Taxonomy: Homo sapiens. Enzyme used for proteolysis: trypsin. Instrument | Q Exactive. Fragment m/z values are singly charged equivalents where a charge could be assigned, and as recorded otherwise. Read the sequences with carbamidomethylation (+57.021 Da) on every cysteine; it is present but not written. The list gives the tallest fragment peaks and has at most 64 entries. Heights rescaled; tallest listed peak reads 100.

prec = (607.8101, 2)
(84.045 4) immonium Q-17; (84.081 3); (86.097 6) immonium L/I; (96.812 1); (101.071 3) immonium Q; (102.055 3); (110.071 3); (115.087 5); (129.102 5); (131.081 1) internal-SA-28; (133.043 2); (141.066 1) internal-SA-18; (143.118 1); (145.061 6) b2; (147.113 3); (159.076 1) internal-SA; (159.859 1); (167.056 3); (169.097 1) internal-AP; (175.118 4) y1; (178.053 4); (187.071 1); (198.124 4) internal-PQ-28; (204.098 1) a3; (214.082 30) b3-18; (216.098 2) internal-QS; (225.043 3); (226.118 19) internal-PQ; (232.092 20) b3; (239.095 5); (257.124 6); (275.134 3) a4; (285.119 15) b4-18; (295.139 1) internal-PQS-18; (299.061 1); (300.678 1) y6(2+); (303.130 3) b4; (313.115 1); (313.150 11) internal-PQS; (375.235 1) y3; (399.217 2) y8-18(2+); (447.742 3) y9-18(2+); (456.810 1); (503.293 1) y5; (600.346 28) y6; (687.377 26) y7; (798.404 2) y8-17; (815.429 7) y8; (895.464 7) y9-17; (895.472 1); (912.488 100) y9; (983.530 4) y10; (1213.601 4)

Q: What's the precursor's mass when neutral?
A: 1213.606 Da, obtained as 2 × (m/z − 1.00728).

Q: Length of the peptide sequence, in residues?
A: Residues: 13.

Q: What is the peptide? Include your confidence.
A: SGSAPQSPGASIR
Estimated confidence: almost certain, 99%